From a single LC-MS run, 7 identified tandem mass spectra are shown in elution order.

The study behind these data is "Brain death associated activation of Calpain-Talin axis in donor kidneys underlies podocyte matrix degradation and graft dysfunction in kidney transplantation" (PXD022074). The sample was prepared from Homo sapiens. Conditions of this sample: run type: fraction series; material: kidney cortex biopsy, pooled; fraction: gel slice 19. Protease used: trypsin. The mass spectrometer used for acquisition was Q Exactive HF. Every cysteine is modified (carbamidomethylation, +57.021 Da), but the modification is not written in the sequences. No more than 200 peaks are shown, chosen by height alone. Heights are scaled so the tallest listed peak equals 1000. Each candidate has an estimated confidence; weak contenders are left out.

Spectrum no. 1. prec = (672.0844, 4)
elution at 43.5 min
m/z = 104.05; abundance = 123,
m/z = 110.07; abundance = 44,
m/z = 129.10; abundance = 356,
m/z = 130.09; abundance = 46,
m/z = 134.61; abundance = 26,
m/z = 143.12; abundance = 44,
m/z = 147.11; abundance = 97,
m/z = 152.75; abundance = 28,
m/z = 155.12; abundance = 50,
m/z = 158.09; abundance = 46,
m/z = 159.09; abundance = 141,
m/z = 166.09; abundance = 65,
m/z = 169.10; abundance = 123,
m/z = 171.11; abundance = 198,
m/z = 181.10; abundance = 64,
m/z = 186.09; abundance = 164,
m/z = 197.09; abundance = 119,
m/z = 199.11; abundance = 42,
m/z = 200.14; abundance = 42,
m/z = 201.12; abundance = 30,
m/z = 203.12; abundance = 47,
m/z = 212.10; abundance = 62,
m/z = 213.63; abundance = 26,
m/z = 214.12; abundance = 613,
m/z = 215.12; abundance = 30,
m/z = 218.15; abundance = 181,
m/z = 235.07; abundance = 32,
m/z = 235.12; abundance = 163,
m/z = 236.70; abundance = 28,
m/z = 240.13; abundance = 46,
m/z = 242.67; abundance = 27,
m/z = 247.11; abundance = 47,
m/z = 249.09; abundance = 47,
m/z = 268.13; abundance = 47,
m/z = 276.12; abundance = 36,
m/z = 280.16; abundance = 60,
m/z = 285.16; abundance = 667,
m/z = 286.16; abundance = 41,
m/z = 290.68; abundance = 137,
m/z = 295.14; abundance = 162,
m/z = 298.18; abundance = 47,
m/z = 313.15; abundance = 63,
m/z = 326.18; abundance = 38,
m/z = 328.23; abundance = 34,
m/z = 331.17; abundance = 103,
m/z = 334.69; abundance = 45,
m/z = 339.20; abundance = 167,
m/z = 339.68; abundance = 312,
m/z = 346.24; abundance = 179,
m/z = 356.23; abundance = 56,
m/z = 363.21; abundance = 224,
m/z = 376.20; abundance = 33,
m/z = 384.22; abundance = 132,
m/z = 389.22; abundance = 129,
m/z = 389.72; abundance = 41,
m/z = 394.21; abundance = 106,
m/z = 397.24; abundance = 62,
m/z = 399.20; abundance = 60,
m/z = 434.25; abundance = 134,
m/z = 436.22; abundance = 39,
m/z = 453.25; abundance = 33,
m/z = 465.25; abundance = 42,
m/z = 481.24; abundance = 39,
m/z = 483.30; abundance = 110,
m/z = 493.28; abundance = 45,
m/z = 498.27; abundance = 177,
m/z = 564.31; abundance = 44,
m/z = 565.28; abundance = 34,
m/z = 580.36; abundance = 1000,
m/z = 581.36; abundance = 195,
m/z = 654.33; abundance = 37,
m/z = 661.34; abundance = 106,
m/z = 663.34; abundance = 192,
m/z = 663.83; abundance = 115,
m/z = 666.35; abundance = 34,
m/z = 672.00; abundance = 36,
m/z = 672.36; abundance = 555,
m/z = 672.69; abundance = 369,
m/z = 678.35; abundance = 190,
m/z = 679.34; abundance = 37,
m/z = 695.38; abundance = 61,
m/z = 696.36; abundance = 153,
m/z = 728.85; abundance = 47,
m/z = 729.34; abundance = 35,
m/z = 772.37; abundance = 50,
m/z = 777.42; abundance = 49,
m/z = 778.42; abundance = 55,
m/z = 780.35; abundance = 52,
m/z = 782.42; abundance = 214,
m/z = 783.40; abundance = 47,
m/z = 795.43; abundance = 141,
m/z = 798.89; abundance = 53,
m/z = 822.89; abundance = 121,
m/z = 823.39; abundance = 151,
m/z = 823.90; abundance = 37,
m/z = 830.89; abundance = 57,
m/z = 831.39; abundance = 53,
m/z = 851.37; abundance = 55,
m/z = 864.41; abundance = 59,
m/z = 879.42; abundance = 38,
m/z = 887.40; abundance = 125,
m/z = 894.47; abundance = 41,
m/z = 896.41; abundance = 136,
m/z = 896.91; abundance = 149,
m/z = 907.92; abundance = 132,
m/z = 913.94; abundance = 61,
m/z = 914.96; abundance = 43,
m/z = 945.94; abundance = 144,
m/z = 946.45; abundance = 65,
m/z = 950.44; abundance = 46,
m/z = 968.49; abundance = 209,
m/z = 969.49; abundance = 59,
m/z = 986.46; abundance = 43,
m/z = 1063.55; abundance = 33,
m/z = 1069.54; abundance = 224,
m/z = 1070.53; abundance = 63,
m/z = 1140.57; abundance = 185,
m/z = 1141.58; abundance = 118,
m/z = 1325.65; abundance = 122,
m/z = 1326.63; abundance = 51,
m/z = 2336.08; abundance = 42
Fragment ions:
m/z 580.36: y5
m/z 285.16: b3
m/z 214.12: b2
m/z 129.10: y1-H2O
m/z 339.68: y6-NH3(2+)
m/z 1069.54: y9
m/z 363.21: PHK internal
m/z 782.42: y7
m/z 968.49: y8
m/z 171.11: AV internal
m/z 581.36: y5 13C
m/z 663.34: y12(2+)
m/z 678.35: b7-H2O
m/z 1140.57: y10
m/z 218.15: y2
m/z 346.24: y3
m/z 498.27: b5
m/z 186.09: NA internal
m/z 235.12: PH internal
m/z 295.14: NPT-H2O internal
m/z 696.36: b7
m/z 823.39: b23(3+)
m/z 896.91: y16(2+) 13C
m/z 945.94: y17(2+)
m/z 795.43: b8
m/z 159.09: imm. W
m/z 290.68: y5(2+)
m/z 896.41: y16(2+)
m/z 434.25: PHKA internal
m/z 384.22: b4
m/z 887.40: y16-H2O(2+)
m/z 104.05: imm. M
m/z 1325.65: y12
m/z 822.89: y15(2+)
m/z 197.09: b2-NH3
m/z 1141.58: y10 13C
m/z 483.30: y4
m/z 147.11: y1
m/z 181.10: PT-H2O internal
m/z 313.15: NPT internal
m/z 397.24: PTVV internal
m/z 212.10: NP internal
m/z 695.38: y6
m/z 399.20: NAVN internal
m/z 969.49: y8 13C
m/z 864.41: y16-CH4SO(2+)
m/z 356.23: a4
m/z 778.42: b8-NH3
m/z 772.37: y14(2+)
m/z 777.42: b8-H2O
m/z 728.85: y13(2+)
m/z 247.11: VM[Oxidation] internal
m/z 249.09: M[Oxidation]T internal
m/z 268.13: b3-NH3
m/z 158.09: NA-CO internal
m/z 130.09: y1-NH3
m/z 110.07: imm. H
m/z 143.12: AV-CO internal
m/z 986.46: y18-H2O(2+)
m/z 199.11: PT internal
m/z 200.14: y2-H2O
m/z 286.16: b3 13C
m/z 481.24: b5-NH3
m/z 654.33: y12-H2O(2+)
m/z 679.34: b7-NH3
m/z 729.34: y13(2+) 13C
m/z 328.23: y3-H2O
m/z 215.12: b2 13C
m/z 201.12: y2-NH3
Possible sequences:
* VNAVNPTVVM[Oxidation]TSMGQATWSDPHKAK (98%)
Precursor mass error: +1.3 ppm; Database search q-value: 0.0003; Order taken from the database: V1-N2, P6-T7, G14-Q15

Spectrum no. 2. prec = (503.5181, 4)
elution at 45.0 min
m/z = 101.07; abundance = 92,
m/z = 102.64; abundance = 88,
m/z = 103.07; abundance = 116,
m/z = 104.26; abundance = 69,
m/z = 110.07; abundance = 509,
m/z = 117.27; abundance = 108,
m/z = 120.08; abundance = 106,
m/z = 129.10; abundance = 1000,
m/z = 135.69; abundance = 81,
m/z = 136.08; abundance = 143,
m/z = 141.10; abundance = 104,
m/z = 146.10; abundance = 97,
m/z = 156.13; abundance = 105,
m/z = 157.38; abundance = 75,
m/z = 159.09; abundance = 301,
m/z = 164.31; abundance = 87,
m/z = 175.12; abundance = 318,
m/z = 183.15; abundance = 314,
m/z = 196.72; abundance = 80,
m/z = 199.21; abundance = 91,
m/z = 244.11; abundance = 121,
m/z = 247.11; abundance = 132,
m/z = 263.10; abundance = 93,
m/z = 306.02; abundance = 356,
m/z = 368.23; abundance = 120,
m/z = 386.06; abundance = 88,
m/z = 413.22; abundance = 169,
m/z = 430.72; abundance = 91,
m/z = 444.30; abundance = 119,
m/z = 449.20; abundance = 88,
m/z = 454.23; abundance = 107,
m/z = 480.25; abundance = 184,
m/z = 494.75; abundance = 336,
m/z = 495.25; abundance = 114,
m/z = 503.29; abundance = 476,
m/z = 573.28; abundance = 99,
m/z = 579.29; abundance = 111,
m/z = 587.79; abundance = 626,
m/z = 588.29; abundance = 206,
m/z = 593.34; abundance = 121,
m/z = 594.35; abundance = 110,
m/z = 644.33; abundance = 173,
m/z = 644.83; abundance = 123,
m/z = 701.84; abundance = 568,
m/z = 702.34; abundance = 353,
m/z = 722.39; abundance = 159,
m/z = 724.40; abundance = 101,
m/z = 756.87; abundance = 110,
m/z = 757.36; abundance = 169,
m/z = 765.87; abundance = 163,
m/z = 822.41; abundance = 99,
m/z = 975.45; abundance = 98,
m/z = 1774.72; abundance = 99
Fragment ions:
m/z 587.79: y8(2+)
m/z 701.84: y10(2+)
m/z 110.07: imm. H
m/z 702.34: y10(2+) 13C
m/z 494.75: y7(2+)
m/z 175.12: y1
m/z 159.09: imm. W
m/z 588.29: y8(2+) 13C
m/z 644.33: y9(2+)
m/z 413.22: y6(2+)
m/z 757.36: y11-NH3(2+)
m/z 765.87: y11(2+)
m/z 136.08: imm. Y
m/z 644.83: y9(2+) 13C
m/z 368.23: b4
m/z 444.30: y3
m/z 495.25: y7(2+) 13C
m/z 756.87: y11-H2O(2+)
m/z 454.23: PIQD internal
m/z 724.40: b7
m/z 822.41: y12(2+)
m/z 101.07: imm. Q
Possible sequences:
* AKAPIQDIWYHEDRIR (99%)
Precursor mass error: -0.1 ppm; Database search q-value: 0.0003; Order taken from the database: A1-P4, H11-D13, R14-I15

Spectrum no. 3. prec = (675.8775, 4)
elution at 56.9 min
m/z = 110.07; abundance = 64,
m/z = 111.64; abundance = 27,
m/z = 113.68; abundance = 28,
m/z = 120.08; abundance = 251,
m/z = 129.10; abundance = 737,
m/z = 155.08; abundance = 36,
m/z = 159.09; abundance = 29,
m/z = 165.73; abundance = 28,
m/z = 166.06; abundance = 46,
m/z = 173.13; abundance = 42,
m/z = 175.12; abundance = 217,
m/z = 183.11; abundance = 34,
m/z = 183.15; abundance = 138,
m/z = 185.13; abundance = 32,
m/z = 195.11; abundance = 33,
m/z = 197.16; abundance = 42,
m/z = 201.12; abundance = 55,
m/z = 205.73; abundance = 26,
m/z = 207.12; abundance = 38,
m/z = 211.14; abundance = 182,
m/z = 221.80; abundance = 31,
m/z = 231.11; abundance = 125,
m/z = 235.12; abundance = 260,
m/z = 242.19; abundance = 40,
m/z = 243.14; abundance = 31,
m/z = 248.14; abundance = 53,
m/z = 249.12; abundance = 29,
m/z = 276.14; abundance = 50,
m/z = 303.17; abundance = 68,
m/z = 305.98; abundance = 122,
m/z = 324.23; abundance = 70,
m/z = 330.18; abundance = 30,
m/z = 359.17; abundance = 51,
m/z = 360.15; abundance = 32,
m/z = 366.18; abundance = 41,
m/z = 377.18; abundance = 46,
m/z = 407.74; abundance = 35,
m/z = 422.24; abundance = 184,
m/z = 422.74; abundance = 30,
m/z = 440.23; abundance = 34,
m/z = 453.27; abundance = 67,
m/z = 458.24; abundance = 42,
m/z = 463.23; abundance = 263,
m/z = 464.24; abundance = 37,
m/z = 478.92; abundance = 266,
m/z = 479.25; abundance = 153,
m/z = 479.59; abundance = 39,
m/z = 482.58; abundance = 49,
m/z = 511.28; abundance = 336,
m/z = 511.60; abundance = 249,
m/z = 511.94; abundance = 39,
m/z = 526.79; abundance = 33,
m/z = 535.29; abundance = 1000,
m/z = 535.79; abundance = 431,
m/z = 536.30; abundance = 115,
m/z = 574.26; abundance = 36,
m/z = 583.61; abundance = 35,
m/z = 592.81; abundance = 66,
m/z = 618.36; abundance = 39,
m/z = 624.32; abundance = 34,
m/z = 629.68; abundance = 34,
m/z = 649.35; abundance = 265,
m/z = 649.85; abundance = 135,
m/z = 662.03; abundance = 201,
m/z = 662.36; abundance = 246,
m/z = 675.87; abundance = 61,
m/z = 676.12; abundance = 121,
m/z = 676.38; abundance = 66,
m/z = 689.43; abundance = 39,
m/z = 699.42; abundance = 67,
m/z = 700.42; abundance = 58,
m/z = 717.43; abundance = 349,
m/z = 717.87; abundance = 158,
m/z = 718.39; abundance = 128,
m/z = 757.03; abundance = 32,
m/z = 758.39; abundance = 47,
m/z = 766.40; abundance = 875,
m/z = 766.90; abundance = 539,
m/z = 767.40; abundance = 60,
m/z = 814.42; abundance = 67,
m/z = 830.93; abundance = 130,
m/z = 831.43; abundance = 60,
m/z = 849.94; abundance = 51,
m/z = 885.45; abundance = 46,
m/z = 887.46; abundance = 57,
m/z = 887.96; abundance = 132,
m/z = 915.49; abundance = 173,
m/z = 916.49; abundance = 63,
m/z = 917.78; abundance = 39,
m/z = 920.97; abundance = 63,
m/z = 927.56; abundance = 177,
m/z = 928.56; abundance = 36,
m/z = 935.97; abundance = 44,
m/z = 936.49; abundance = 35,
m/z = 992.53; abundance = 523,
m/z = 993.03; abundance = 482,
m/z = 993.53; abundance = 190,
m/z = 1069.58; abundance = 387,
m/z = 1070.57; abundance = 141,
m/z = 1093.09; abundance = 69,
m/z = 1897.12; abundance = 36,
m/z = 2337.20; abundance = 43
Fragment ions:
m/z 535.29: y9(2+)
m/z 766.40: y13(2+)
m/z 766.90: y13(2+) 13C
m/z 992.53: y17(2+)
m/z 993.03: y17(2+) 13C
m/z 535.79: y9(2+) 13C
m/z 1069.58: y9
m/z 717.43: b6
m/z 511.28: y13(3+)
m/z 478.92: y12(3+)
m/z 649.35: y11(2+)
m/z 463.23: PHLD internal
m/z 235.12: PH internal
m/z 120.08: imm. F
m/z 662.36: y17(3+) 13C
m/z 175.12: y1
m/z 662.03: y17(3+)
m/z 993.53: y17(2+) 13C2
m/z 422.24: y7(2+)
m/z 211.14: PL internal
m/z 927.56: b8
m/z 717.87: y12(2+)
m/z 479.25: y12(3+) 13C
m/z 183.15: PL-CO internal
m/z 649.85: y11(2+) 13C
m/z 830.93: y14(2+)
m/z 231.11: FT-H2O internal
m/z 536.30: y9(2+) 13C2
m/z 324.23: PLL internal
m/z 453.27: PLLE internal
m/z 699.42: b6-H2O
m/z 592.81: y10(2+)
m/z 110.07: imm. H
m/z 831.43: y14(2+) 13C
m/z 767.40: y13(2+) 13C2
m/z 700.42: b6-H2O 13C
m/z 887.46: y15(2+)
m/z 201.12: TV internal
m/z 359.17: QFT-H2O internal
m/z 377.18: QFT internal
m/z 173.13: TV-CO internal
m/z 366.18: HLD internal
m/z 242.19: b2
m/z 689.43: a6
m/z 618.36: b5
m/z 479.59: y12(3+) 13C2
m/z 207.12: PH-CO internal
m/z 928.56: b8 13C
m/z 407.74: b7(2+)
m/z 629.68: y16(3+)
m/z 183.11: TV-H2O internal
m/z 422.74: y7(2+) 13C
m/z 249.12: FT internal
Possible sequences:
* KIQFTVPLLEPHLDPEAAEQIRR (99%)
Precursor mass error: +1.9 ppm; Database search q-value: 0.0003; Order taken from the database: K1-I2, Q3-T5, P15-E16, A17-R22

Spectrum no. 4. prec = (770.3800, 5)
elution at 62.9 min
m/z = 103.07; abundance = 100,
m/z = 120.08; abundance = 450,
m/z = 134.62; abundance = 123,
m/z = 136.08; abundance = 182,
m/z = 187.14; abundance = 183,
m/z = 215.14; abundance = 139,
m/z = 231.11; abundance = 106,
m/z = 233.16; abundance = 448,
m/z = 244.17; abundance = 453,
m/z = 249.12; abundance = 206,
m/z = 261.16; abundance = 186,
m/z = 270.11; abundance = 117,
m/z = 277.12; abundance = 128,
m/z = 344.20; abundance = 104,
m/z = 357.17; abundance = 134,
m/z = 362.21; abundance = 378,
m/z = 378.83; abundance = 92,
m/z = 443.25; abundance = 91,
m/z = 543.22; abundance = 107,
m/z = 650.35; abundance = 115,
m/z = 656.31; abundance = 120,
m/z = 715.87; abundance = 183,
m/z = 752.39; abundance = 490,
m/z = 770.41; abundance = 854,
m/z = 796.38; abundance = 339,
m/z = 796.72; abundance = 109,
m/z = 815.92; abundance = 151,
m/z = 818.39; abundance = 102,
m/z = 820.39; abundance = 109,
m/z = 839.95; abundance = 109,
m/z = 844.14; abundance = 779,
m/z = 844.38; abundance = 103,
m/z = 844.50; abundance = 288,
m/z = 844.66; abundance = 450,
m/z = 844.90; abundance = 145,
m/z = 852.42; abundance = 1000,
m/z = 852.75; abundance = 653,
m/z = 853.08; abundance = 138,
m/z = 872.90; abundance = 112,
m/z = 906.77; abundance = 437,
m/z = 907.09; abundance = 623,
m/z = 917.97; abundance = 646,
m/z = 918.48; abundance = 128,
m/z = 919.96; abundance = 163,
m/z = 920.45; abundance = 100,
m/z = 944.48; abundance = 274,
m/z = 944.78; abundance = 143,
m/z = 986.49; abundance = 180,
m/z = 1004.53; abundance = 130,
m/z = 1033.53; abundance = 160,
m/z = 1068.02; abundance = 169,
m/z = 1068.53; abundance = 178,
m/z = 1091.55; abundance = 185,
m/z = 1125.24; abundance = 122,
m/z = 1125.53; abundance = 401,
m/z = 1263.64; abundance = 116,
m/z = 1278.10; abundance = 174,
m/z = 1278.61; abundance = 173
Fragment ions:
m/z 852.42: y22(3+)
m/z 852.75: y22(3+) 13C
m/z 917.97: y16(2+)
m/z 907.09: y23(3+) 13C
m/z 120.08: imm. F
m/z 233.16: a2
m/z 906.77: y23(3+)
m/z 1125.53: y19(2+)
m/z 362.21: b3
m/z 796.38: y20(3+)
m/z 944.48: y24(3+)
m/z 249.12: FT internal
m/z 261.16: b2
m/z 187.14: TL-CO internal
m/z 715.87: y12(2+)
m/z 136.08: imm. Y
m/z 986.49: y17(2+)
m/z 1068.53: y18(2+) 13C
m/z 1278.10: y22(2+)
m/z 1068.02: y18(2+)
m/z 815.92: y14(2+)
m/z 215.14: TL internal
m/z 853.08: y22(3+) 13C2
m/z 918.48: y16(2+) 13C
m/z 270.11: PGD internal
m/z 796.72: y20(3+) 13C
m/z 543.22: PGDCL internal
m/z 231.11: FT-H2O internal
m/z 344.20: b3-H2O
m/z 443.25: y7(2+)
Possible sequences:
* IFTLPGDCLIYPAHDYHGFTVSTVEEERTLNPR (90%)
Precursor mass error: -1.0 ppm; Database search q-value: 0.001; Order taken from the database: I1-F2, L4-L9, P12-A13, G18-F19, T20-V21, S22-E26, E27-R33

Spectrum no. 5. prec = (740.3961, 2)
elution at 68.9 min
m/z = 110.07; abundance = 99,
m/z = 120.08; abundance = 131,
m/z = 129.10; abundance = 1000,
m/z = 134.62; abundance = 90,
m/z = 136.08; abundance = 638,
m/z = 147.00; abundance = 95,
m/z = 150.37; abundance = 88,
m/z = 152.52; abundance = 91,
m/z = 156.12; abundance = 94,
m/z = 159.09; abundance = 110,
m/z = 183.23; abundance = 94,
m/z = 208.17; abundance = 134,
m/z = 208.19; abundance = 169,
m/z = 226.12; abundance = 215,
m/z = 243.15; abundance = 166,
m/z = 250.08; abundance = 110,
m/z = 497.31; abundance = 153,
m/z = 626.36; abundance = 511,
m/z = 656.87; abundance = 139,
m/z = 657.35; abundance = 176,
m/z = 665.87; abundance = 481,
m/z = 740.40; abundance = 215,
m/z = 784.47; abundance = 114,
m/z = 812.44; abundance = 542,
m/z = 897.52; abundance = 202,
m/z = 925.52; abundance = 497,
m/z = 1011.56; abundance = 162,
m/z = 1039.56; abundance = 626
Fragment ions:
m/z 136.08: imm. Y
m/z 1039.56: b8
m/z 812.44: b6
m/z 626.36: b5
m/z 925.52: b7
m/z 665.87: b10(2+)
m/z 897.52: a7
m/z 657.35: b10-NH3(2+)
m/z 497.31: b4
m/z 656.87: b10-H2O(2+)
m/z 159.09: imm. W
Possible sequences:
* RNLIEWLNKYM (99%)
Precursor mass error: +4.9 ppm; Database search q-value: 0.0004; Order taken from the database: R1-I4, K9-Y10

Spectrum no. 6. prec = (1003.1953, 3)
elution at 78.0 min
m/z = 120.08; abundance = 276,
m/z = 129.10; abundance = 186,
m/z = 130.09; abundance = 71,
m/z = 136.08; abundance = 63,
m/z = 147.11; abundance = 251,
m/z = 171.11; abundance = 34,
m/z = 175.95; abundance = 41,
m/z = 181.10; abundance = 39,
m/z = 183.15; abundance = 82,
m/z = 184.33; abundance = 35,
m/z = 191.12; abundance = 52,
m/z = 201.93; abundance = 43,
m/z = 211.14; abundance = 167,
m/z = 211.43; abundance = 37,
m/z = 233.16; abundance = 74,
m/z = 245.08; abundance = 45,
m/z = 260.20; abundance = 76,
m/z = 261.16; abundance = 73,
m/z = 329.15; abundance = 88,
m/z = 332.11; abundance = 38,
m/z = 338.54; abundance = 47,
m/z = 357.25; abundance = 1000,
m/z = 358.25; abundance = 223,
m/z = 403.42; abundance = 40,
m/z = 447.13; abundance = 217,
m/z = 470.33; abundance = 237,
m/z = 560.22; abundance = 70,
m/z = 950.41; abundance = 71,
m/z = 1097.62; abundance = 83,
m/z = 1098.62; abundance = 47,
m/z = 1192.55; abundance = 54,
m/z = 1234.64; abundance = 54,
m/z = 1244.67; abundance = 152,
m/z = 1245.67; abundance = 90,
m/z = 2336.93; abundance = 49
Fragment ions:
m/z 357.25: y3
m/z 120.08: imm. F
m/z 147.11: y1
m/z 470.33: y4
m/z 358.25: y3 13C
m/z 447.13: b4
m/z 129.10: y1-H2O
m/z 211.14: IP internal
m/z 329.15: NDV internal
m/z 1097.62: y10
m/z 183.15: IP-CO internal
m/z 260.20: y2
m/z 233.16: LF-CO internal
m/z 261.16: LF internal
m/z 130.09: y1-NH3
m/z 950.41: b8
m/z 560.22: b5
m/z 136.08: imm. Y
m/z 1192.55: b10
m/z 1098.62: y10 13C
m/z 245.08: ED internal
m/z 332.11: b3
Possible sequences:
* DSEDIYNLKNPTLFIFAENDVVIPLK (90%)
Precursor mass error: +1.7 ppm; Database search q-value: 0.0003; Order taken from the database: D1-E3, Y6-L8, K9-N10, P11-F16, A17-V22

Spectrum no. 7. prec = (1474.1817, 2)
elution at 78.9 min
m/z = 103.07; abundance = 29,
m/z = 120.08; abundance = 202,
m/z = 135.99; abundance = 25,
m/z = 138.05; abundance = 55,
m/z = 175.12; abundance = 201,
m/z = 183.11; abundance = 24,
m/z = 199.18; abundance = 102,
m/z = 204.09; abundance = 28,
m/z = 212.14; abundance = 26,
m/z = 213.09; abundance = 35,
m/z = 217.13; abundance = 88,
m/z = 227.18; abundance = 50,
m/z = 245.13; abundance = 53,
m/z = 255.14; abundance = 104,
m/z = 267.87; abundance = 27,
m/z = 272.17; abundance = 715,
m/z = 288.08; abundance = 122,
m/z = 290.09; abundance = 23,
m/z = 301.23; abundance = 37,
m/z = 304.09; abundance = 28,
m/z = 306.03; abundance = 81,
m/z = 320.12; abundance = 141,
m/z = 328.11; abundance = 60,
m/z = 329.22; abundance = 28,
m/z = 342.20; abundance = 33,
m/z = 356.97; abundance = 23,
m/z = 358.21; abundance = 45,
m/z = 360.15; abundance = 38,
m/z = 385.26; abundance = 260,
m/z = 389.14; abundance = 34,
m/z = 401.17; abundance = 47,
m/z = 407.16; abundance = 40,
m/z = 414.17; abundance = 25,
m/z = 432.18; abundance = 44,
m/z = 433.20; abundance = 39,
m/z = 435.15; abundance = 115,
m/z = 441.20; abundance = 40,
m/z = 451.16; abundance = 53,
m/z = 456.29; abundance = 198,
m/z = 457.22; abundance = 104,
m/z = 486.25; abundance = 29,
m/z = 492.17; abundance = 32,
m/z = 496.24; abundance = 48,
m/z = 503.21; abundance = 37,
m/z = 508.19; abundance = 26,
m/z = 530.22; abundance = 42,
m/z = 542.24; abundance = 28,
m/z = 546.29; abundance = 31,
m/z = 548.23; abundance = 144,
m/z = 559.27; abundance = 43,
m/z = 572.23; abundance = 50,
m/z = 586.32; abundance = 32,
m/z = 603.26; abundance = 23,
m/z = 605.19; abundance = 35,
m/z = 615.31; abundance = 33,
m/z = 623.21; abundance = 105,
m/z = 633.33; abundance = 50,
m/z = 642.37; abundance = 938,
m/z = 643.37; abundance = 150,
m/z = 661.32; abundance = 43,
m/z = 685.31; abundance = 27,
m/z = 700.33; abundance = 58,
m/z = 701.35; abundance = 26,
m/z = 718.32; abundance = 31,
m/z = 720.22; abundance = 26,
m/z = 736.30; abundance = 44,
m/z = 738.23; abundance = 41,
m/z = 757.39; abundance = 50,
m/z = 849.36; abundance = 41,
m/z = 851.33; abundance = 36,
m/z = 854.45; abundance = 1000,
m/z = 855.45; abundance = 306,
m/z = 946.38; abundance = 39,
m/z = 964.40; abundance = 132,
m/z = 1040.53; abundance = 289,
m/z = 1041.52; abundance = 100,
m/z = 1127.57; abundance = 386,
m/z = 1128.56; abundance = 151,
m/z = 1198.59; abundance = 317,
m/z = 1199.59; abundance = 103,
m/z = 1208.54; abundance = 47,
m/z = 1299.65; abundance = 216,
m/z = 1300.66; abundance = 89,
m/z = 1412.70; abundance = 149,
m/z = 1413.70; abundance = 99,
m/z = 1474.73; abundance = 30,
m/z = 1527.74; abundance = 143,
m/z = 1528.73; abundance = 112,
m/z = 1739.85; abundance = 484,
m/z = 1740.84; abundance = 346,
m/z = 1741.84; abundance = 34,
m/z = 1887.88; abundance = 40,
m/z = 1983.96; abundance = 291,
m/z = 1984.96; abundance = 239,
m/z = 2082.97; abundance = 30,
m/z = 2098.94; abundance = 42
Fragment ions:
m/z 854.45: y7
m/z 642.37: y5
m/z 272.17: y2
m/z 1739.85: y15
m/z 1127.57: y9
m/z 1740.84: y15 13C
m/z 1198.59: y10
m/z 855.45: y7 13C
m/z 1983.96: y17
m/z 1040.53: y8
m/z 385.26: y3
m/z 1984.96: y17 13C
m/z 1299.65: y11
m/z 120.08: imm. F
m/z 175.12: y1
m/z 456.29: y4
m/z 643.37: y5 13C
m/z 1527.74: y13
m/z 320.12: DGF internal
m/z 964.40: b9
m/z 288.08: DDG internal
m/z 435.15: DDGF internal
m/z 1528.73: y13 13C
m/z 255.14: y2-NH3
m/z 1199.59: y10 13C
m/z 199.18: a2
m/z 1300.66: y11 13C
m/z 217.13: PF-CO internal
m/z 328.11: PDD internal
m/z 700.33: b7-H2O
m/z 451.16: FGMD internal
m/z 245.13: PF internal
m/z 572.23: PFPDD internal
m/z 633.33: a6
m/z 757.39: y6
m/z 227.18: b2
m/z 496.24: b5-H2O
m/z 1208.54: b11
m/z 401.17: LDDG internal
m/z 661.32: b6
m/z 441.20: PDDL internal
m/z 946.38: b9-H2O
m/z 360.15: DPF internal
m/z 213.09: DP internal
m/z 1741.84: y15 13C2
m/z 342.20: b3
m/z 304.09: GMD internal
m/z 685.31: PFPDDL internal
Possible sequences:
* LLDDGFGMDPFPDDLTASWPDWALPR (99%)
Precursor mass error: -1.6 ppm; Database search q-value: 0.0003; Order taken from the database: D4-F6, G7-D9, P10-F11, P12-D13, D14-L15